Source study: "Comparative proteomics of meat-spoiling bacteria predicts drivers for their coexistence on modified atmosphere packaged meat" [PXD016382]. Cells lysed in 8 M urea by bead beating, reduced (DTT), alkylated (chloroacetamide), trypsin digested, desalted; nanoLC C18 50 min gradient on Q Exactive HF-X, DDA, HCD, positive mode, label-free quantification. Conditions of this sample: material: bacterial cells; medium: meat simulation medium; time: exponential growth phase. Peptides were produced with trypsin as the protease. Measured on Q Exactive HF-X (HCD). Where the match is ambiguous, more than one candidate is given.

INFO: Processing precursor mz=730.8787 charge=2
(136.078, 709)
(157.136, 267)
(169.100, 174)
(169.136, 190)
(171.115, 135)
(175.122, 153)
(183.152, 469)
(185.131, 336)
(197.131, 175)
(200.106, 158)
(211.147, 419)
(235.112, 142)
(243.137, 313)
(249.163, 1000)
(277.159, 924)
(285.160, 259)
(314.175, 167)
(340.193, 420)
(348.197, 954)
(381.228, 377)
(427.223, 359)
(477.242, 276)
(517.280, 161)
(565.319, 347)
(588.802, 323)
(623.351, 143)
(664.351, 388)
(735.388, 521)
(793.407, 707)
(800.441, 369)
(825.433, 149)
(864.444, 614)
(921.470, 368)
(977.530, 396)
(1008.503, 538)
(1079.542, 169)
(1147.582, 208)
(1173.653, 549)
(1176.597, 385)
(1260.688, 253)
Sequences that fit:
1. IGNPASWAFAEAAR: almost certain, 99%
Modifications: none | Molecular formula: C66H97N19O19 | Calculated mass: 1459.7208 Da | Precursor error: +15.1 ppm | Bond coverage: 9 of 13 | Neutral mass: 1459.743 Da
Annotation: 171.115 [b2] | 175.122 [y1] | 285.160 [b3] | 517.280 [y5] | 588.802 [y11++] | 664.351 [y6] | 735.388 [y7] | 921.470 [y8] | 1008.503 [y9] | 1079.542 [y10] | 1176.597 [y11]
Probable co-eluting peptide: IYALEPLESPVLAGGNPSPHK [z=3] - 277.159 [b2] | 348.197 [b3] | 381.228 [y3] | 565.319 [y5] | 793.407 [y8] | 864.444 [y9] | 977.530 [y10] | 1173.653 [y12] | 1260.688 [y13]